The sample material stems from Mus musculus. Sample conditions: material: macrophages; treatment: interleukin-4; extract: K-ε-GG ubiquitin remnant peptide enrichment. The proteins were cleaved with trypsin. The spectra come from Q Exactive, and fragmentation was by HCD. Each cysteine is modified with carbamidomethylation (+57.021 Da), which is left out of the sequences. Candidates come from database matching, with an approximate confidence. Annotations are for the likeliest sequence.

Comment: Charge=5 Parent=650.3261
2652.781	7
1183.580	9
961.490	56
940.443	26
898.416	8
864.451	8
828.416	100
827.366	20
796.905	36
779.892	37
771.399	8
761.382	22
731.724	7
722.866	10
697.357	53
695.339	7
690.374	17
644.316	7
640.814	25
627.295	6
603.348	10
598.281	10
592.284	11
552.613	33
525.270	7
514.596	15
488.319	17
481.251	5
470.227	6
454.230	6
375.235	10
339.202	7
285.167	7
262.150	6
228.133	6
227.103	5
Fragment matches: y2 = 262.150 | y3 = 375.235 | y4 = 488.319 | y5 = 603.348 | y6 = 690.374 | y8 = 864.451 | y9 = 961.490 | y9(2+) = 481.251 | y13(2+) = 779.892 | y14(2+) = 828.416 | y14(3+) = 552.613 | b2 = 285.167 | b8 = 827.366 | b9 = 940.443 | b11 = 1183.580 | b11(2+) = 592.284 | b12(2+) = 640.814 | b13(2+) = 697.357 | b14(2+) = 761.382 | b15(2+) = 796.905 | PE internal = 227.103 | PLQ internal = 339.202 | DPLQ internal = 454.230 | PEEK(gg) internal = 598.281 | PPEEK(gg) internal = 695.339
ID: RQPEGGSDLKDPLQAPPEEK(gg)PSSSDLISR (probable)
PTMs: a diglycine remnant of ubiquitin on K20
Elemental formula: C136H223N41O51
Error: -5.4 ppm
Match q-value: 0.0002
Residues whose order the peaks leave open: R1-Q2, P3-D8, K10-D11, P17-K20, S28-R29